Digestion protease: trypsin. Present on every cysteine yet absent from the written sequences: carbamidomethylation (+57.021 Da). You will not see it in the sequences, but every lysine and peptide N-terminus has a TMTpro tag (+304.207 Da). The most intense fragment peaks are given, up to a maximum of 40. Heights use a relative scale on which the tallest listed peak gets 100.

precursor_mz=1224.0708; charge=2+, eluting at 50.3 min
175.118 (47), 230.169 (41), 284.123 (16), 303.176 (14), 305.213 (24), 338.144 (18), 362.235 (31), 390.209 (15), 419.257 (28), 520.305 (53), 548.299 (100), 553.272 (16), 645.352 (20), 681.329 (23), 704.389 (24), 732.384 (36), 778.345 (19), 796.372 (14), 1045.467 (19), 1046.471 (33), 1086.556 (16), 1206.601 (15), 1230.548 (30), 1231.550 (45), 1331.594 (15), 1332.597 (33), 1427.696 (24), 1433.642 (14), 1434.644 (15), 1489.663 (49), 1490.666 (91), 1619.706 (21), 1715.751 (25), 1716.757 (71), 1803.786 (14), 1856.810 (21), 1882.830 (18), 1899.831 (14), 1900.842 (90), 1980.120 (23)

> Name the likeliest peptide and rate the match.
GGEPSPEGTTGQSYNQYSQR (confidence 99%)

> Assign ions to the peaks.
175.118 -> y1; 303.176 -> y2; 390.209 -> y3; 553.272 -> y4; 681.329 -> y5; 1045.467 -> y8; 1230.548 -> y10; 1331.594 -> y11; 1489.663 -> y13; 1715.751 -> y15; 1899.831 -> y17; 362.235 -> b1; 419.257 -> b2; 548.299 -> b3; 645.352 -> b4; 732.384 -> b5; 778.345 -> y6-NH3; 1882.830 -> y17-NH3; 520.305 -> a3; 704.389 -> a5; 284.123 -> int GEP; 305.213 -> cleaved tag; 1231.550 -> y10 13C

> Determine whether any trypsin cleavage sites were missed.
No site was missed.

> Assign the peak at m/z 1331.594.
The m/z 1331.594 peak is y11, meaning the last 11 residues (TGQSYNQYSQR), charge 1+.

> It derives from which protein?
Fibronectin (FN1, P02751), residues 2428 to 2447.